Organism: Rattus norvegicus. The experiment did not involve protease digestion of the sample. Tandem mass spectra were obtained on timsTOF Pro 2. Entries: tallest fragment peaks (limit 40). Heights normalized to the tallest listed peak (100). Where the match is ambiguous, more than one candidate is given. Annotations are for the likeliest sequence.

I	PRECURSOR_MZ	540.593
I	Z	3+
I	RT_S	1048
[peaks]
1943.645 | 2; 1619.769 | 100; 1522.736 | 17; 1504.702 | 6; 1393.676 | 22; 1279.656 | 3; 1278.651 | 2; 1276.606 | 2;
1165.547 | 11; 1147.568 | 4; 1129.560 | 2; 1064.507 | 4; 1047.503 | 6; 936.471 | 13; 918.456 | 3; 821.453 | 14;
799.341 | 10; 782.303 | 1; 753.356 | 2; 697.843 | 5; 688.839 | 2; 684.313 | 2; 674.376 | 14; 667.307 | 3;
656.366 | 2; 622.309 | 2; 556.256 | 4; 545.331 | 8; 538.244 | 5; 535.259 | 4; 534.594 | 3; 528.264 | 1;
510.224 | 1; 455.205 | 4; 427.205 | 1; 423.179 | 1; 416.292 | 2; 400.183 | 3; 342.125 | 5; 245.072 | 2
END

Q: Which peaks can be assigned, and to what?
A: 245.07 internal ED, 342.13 b3, 416.29 y3, 455.21 b4, 528.26 a5, 534.59 p-18^3+, 538.24 b5-18, 545.33 y4, 556.26 b5, 656.37 y5-18, 674.38 y5, 684.31 b6, 688.84 y11-17^2+, 753.36 y12-17^2+, 782.30 b7-17, 799.34 b7, 821.45 y6, 918.46 y7-18, 936.47 y7, 1047.50 y8-17, 1064.51 y8, 1147.57 y9-18, 1165.55 y9, 1278.65 y10, 1279.66 y10 iso1, 1393.68 y11, 1504.70 y12-18, 1522.74 y12, 1619.77 p

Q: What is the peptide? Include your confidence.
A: PEDLTQDFEELKR, probability 99%

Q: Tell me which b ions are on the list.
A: b3, b4, b5, b6 and b7.

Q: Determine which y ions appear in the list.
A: y3, y4, y5, y6, y7, y8, y9, y10, y11 and y12.